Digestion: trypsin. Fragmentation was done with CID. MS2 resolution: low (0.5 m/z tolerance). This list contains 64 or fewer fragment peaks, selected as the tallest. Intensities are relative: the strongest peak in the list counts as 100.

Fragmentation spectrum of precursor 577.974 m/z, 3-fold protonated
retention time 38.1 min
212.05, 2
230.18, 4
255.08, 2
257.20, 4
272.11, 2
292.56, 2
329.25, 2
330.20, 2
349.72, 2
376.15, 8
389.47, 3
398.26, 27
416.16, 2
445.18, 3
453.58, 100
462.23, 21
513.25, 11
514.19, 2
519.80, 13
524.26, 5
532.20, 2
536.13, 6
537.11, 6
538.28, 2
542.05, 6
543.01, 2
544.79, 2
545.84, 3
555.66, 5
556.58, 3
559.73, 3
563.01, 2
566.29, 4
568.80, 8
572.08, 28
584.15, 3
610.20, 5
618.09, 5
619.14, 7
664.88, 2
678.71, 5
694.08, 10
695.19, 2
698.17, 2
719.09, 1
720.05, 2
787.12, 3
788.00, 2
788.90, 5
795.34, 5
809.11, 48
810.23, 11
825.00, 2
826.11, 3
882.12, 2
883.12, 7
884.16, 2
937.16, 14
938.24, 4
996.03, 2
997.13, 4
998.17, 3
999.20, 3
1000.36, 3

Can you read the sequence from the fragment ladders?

At charge 3+, a precursor m/z of 577.974 gives a neutral mass of 1730.900 Da.

For the y series, read from the C-terminus and start from water plus a proton (19.018):
y1 376.15: +357.13 = K(+229.16)
y2 513.25: +137.10 = H
y3 584.15: +70.90 = A
y4 698.17: +114.02 = N
y5 795.34: +97.17 = P
What remains between the final y ion and the whole peptide (MH+)? 936.57 = a gap, not read here

b series, read from the N-terminus, starting from a proton (1.007):
b 416.16: +415.15 = possibly W, or A + D, or E + G, or S + V, after taking off the terminal +229.16 (order not shown)
b 694.08: +277.92 = possibly D + Y, or F + M, or M + M(+15.99) (order not shown)
b 809.11: +115.03 = D
b 937.16: +128.05 = Q

These steps get as far as [gap 415.15][gap 277.92]DQPNAHK(tmt), leaving the gaps open.

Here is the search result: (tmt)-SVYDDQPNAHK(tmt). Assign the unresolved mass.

415.15: (tmt)-SV, 415.263 by calculation
277.92: YD, 278.090 by calculation
The peptide's calculated mass is 1730.899 Da.

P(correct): 99%
Identified fragments: y1 = 376.15, y5++ = 398.26, b2 = 416.16, y6-NH3++ or y6-H2O++ = 453.58, y6++ = 462.23, y2 = 513.25, y2 M+1 = 514.19, y7++ = 519.80, precursor-H2O+++ = 572.08, y3 = 584.15, b9++ = 610.20, b10++ = 678.71, b4 = 694.08, b4 M+1 = 695.19, y4 = 698.17, y5 = 795.34, b5 = 809.11, b5 M+1 = 810.23, b6 = 937.16, b6 M+1 = 938.24